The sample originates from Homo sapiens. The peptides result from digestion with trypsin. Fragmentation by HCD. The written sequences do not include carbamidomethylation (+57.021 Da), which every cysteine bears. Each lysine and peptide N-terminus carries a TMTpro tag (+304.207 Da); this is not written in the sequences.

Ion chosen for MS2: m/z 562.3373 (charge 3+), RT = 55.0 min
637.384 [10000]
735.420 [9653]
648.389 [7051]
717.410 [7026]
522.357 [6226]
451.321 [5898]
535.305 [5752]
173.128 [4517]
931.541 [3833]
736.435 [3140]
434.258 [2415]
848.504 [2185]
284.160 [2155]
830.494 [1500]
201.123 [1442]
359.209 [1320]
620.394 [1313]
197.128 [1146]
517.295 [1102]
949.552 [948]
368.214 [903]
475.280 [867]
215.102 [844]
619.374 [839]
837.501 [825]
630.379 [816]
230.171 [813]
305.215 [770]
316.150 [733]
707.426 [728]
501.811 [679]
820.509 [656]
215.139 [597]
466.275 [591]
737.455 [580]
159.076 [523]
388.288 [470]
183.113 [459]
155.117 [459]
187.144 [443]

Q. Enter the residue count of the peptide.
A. Length: 10 residues.

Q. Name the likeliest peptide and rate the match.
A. ETLSLTVDAK 0.99

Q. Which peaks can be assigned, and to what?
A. y3 = 637.384 | b4 = 735.420 | b3 = 648.389 | b4-H2O = 717.410 | y2 = 522.357 | y1 = 451.321 | b2 = 535.305 | LS-CO internal = 173.128 | b6-H2O = 931.541 | b1 = 434.258 | b5 = 848.504 | b5-H2O = 830.494 | LS internal = 201.123 | a3 = 620.394 | TL-H2O internal = 197.128 | b2-H2O = 517.295 | b6 = 949.552 | VD internal = 215.102 | y3-H2O = 619.374 | y5 = 837.501 | b3-H2O = 630.379 | intact tag = 305.215 | TVD internal = 316.150 | a4 = 707.426 | a5 = 820.509 | TL internal = 215.139 | LS-H2O internal = 183.113 | TL-CO internal = 187.144

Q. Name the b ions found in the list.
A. b1, b2, b3, b4, b5 and b6.

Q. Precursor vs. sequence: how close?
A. That is an error of -0.2 ppm, since the calculated m/z is 562.3374.